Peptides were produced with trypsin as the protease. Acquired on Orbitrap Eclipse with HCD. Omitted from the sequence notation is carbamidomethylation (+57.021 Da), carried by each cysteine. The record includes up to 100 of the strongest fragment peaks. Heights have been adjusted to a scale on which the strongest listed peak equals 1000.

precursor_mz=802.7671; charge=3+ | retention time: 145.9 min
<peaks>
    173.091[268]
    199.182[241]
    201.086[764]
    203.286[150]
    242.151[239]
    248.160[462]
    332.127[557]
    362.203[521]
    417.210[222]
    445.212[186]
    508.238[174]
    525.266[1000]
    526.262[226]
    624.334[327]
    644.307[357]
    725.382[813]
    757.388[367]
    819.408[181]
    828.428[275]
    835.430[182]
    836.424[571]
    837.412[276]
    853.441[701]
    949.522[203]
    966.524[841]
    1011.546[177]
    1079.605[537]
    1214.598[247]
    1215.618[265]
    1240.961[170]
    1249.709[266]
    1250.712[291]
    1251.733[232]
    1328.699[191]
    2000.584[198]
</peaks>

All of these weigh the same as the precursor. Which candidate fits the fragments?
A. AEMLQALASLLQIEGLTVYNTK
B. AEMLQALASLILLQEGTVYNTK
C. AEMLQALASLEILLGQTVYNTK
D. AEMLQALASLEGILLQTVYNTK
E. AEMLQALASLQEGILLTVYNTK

D
A count of matched b and y ions gives 11 for A, 11 for B, 13 for C, 16 for D and 12 for E.

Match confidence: secure, 99%
Peak identities: 525.266 -> y4, 966.524 -> y8, 725.382 -> y6, 201.086 -> b2, 853.441 -> y7, 332.127 -> b3, 1079.605 -> y9, 362.203 -> y3, 248.160 -> y2, 757.388 -> b7, 644.307 -> b6, 624.334 -> y5, 1250.712 -> y11 iso1, 828.428 -> b8, 173.091 -> a2, 1249.709 -> y11, 1214.598 -> b12, 242.151 -> internal-LQ, 445.212 -> b4, 835.430 -> y7-H2O, 508.238 -> y4-NH3